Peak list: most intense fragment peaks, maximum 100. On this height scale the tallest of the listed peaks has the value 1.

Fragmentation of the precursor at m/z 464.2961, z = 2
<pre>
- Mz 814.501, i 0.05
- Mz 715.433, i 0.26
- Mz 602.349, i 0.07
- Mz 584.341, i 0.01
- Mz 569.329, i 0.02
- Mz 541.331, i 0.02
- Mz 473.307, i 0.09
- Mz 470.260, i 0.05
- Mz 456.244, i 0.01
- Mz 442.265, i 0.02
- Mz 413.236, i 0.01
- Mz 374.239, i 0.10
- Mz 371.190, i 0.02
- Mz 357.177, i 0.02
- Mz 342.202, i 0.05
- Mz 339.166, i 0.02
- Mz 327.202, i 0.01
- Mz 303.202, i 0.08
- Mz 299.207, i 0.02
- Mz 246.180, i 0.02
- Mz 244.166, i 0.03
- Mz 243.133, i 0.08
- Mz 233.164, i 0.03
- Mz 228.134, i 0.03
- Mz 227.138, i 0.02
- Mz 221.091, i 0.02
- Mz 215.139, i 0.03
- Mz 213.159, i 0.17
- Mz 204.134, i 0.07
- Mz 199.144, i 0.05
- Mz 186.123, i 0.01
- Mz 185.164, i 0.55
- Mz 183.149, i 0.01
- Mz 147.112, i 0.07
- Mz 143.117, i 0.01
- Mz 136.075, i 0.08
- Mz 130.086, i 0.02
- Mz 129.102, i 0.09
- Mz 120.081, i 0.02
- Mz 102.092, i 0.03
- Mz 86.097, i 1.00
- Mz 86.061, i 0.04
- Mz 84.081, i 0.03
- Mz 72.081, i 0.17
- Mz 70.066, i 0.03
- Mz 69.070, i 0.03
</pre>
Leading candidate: IVLEVAGVK
Assignment confidence: 99%
Chemical formula: C43H78N10O12
Matched intensity: 82%
Bond coverage: 8 of 8
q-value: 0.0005
From protein: Small ribosomal subunit protein uS5c (rps5, A0T0J5)
Protein positions: 129-137
Taxon: Phaeodactylum tricornutum
Precursor neutral mass: 926.578 Da
Interpreted peaks: 147.11 is y1+ +K, 246.18 is y2+ +V, 303.20 is y3+ +G, 374.24 is y4+ +A, 473.31 is y5+ +V, 602.35 is y6+ +E, 715.43 is y7+ +L, 814.50 is y8+ +V, 213.16 is b2+ +IV, 129.10 is y1-H2O+, 130.09 is y1-NH3+, 584.34 is y6-H2O+, 185.16 is a2+, 215.14 is internal-LE-CO, 228.13 is internal-VAG, 243.13 is internal-LE, 327.20 is internal-VAGV, 342.20 is internal-VLE, 357.18 is internal-EVAG, 413.24 is internal-LEVA, 72.08 is imm(V), 84.08 is imm(K-NH3), 86.10 is imm(L/I)

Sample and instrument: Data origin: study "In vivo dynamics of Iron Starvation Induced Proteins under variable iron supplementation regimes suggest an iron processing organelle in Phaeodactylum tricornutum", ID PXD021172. The sample material stems from Phaeodactylum tricornutum. The sample: material: cells. Proteolytic enzyme: trypsin. Analysis was carried out on Q Exactive Plus.